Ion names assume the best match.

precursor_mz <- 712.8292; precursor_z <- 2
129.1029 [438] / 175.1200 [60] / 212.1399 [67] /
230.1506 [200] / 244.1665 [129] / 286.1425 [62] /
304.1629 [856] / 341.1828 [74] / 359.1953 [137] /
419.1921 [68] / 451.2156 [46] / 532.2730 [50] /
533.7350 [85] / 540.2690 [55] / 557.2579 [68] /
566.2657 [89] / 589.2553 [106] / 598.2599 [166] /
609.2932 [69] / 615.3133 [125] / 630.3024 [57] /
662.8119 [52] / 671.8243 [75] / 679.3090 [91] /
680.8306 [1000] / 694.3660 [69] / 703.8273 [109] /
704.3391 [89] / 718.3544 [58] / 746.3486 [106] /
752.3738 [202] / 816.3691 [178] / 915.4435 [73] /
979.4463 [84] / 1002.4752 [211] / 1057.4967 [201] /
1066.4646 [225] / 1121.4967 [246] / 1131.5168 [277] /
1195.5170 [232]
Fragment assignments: 175.1200 y1 +R, 304.1629 y2 +E, 419.1921 y3 +D, 532.2730 y4 +I, 679.3090 y5 +M[Oxidation], 816.3691 y6 +H, 979.4463 y7 +Y, 1066.4646 y8 +S, 533.7350 y8^2+, 1195.5170 y9 +E, 598.2599 y9^2+, 230.1506 b2 +TK, 359.1953 b3 +E, 609.2932 b5 +SY, 746.3486 b6 +H, 1121.4967 b9 +M[Oxidation]ID, 615.3133 y5-CH4SO, 752.3738 y6-CH4SO, 1131.5168 y9-CH4SO, 589.2553 y9-H2O^2+, 212.1399 b2-H2O, 341.1828 b3-H2O, 1057.4967 b9-CH4SO, 718.3544 a6, 680.8306 p-CH4SO^2+, 703.8273 p-H2O^2+
ID: TKESYHM[Oxidation]IDER - 0.99
Calculated monoisotopic mass: 1423.6402 Da | Explained intensity: 77% | Cleavages seen: 9 of 10 | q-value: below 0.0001 | Protein match: D-3-phosphoglycerate dehydrogenase (SAMN02745219_03140, A0A1M6LFM6) | Location: 206-216 | Order taken from the database: T1-K2

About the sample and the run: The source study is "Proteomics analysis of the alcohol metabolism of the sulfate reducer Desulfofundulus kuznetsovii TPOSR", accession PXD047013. The sample was taken from Desulfofundulus sp. TPOSR. Sample details: strain: TPOSR (DSM 110707); genome: GCF_011393055.1; material: cells; treatment: lactate (20 mM) as electron donor; time: mid-exponential phase. Digestion of the proteins employed trypsin. Measured on Orbitrap Exploris 480 (HCD).